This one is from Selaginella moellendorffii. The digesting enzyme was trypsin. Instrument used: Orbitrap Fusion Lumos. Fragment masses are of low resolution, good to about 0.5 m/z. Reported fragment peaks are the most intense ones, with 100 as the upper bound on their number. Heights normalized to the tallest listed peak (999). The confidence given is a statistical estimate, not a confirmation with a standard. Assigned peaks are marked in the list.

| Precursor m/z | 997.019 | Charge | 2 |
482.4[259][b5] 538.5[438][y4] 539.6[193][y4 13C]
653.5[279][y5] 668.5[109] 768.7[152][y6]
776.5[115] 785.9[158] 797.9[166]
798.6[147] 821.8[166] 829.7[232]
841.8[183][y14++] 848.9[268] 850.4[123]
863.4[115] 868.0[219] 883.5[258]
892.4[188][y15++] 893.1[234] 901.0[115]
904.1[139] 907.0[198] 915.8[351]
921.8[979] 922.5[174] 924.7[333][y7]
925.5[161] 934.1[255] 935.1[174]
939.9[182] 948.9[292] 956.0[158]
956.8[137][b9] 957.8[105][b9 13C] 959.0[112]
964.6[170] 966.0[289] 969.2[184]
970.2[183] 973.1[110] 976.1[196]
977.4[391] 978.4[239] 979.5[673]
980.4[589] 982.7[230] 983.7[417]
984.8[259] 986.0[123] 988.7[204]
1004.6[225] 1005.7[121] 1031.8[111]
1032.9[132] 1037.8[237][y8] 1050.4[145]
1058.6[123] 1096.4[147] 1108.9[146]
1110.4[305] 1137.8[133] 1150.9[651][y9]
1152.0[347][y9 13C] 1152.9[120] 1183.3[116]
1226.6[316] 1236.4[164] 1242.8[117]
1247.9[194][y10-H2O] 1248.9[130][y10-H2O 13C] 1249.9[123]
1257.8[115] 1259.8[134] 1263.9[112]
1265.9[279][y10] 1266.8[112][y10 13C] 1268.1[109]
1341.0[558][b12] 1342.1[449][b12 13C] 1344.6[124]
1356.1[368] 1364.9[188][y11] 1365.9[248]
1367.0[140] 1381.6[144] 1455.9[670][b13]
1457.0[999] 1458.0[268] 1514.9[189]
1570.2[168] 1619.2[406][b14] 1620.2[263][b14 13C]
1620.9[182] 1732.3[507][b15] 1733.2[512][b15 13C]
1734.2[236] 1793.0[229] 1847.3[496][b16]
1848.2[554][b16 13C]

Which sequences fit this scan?
(-17.03)-QVTLGFVDLLRDDYIDK
Assignment confidence: very strong, 99%

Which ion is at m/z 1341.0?
The peak at m/z 1341.0 comes from b12, that is, the first 12 residues (QVTLGFVDLLRD), charge 1+.